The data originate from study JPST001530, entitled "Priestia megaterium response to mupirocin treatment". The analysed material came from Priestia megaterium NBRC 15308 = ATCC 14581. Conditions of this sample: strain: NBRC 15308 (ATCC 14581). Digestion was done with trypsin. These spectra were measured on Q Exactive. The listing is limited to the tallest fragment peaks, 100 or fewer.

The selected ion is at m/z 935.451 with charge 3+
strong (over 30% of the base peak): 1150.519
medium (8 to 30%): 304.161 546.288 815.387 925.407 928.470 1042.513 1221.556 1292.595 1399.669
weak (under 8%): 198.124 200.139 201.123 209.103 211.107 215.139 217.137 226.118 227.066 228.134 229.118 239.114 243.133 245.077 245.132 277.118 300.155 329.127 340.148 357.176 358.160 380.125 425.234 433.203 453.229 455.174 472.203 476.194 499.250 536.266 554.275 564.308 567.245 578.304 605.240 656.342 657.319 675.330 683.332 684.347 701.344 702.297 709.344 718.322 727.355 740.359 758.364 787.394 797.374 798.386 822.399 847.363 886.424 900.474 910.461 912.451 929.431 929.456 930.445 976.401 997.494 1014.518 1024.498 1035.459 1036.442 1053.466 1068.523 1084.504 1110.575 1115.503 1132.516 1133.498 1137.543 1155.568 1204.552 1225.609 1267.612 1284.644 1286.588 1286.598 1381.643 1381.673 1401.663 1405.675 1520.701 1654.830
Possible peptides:
* LMAHTFGGINLEDIAAPQCFEIEER - near certain
Modifications: none; Theoretical neutral mass: 2803.3309 Da; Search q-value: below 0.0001; Taxon: Priestia megaterium
Fragment annotation:
  198.124 internal PQ-CO
  200.139 internal IN-CO
  201.123 internal DI-CO
  209.103 internal AH
  215.139 internal LE-CO
  217.137 a2
  226.118 internal PQ
  227.066 internal ED-H2O
  228.134 internal IN
  229.118 internal DI
  239.114 internal HT
  243.133 internal LE
  245.077 internal ED
  245.132 b2
  277.118 internal FE
  300.155 internal DIA
  304.161 y2
  329.127 internal PQC
  340.148 internal LED-H2O
  357.176 internal NLE
  358.160 internal LED
  380.125 internal CFE
  425.234 a4
  433.203 y3
  453.229 b4
  472.203 internal NLED
  476.194 internal PQCF
  536.266 b5-H2O
  546.288 y4
  554.275 b5
  567.245 y9-NH3++
  578.304 b11++
  605.240 internal PQCFE
  657.319 y5-H2O
  675.330 y5
  683.332 b6-H2O
  701.344 b6
  718.322 internal PQCFEI
  740.359 b7-H2O
  758.364 b7
  787.394 a8
  797.374 b8-H2O
  815.387 b8
  822.399 y6
  900.474 a9
  910.461 b9-H2O
  925.407 y7
  928.470 b9
  929.456 prec-H2O+++
  1014.518 a10
  1024.498 b10-H2O
  1035.459 y8-H2O
  1036.442 y8-NH3
  1042.513 b10
  1053.466 y8
  1132.516 y9-H2O
  1133.498 y9-NH3
  1150.519 y9
  1221.556 y10
  1267.612 b12-NH3
  1284.644 b12
  1292.595 y11
  1399.669 b13
  1405.675 y12
  1520.701 y13
  1654.830 b16